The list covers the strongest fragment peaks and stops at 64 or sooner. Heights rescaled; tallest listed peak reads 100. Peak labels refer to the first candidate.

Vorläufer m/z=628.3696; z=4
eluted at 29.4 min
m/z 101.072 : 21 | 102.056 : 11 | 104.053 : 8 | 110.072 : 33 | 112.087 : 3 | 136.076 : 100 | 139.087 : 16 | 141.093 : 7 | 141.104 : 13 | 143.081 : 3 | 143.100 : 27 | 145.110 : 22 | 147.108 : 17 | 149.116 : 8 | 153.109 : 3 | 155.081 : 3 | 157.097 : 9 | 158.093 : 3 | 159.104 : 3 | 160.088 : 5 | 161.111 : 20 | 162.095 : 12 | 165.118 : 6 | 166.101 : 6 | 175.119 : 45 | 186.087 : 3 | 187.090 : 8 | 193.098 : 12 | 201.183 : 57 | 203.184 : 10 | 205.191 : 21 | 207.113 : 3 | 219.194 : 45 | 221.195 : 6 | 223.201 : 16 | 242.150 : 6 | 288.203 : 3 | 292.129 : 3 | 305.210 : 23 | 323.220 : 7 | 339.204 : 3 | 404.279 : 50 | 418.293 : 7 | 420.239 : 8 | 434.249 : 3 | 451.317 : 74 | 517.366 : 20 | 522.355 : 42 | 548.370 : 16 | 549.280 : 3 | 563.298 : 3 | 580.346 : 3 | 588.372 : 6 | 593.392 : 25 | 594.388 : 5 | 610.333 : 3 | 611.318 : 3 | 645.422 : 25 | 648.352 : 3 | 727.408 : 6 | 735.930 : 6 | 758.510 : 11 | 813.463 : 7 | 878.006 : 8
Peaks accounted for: 101.072 -> imm. Q, 112.087 -> imm. R-NH3, 136.076 -> imm. Y, 292.129 -> internal GYA, 305.210 -> intact tag, 404.279 -> b1, 451.317 -> y1, 517.366 -> b2, 522.355 -> y2, 593.392 -> y3, 645.422 -> b3, 735.930 -> b10++, 758.510 -> b4, 878.006 -> b13++
Possible peptides:
1. [+304.2054]-VIQIVINRDDVQGYAAK[+304.2054]	secure, 99%
Mods: an iTRAQ 8-plex tag on the N-terminus and an iTRAQ 8-plex tag on K17; Chemical formula: C98[13C]14H188N30[15N]2O32; Theoretical neutral mass: 2509.4478 Da; Mass error: +0.6 ppm; Intensity explained: 43%; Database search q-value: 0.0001

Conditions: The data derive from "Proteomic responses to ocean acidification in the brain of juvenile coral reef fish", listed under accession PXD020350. The sample derives from Acanthochromis polyacanthus. The sample: material: whole brain; time: juvenile, 5 weeks old; extract: protein, tryptic peptides, SCX fractionated; mixed channels: control and elevated CO2 (short-term, long-term, inter-generational) for sensitive and tolerant parental phenotypes. Digestion protease: trypsin. The instrument in this experiment was Q Exactive HF.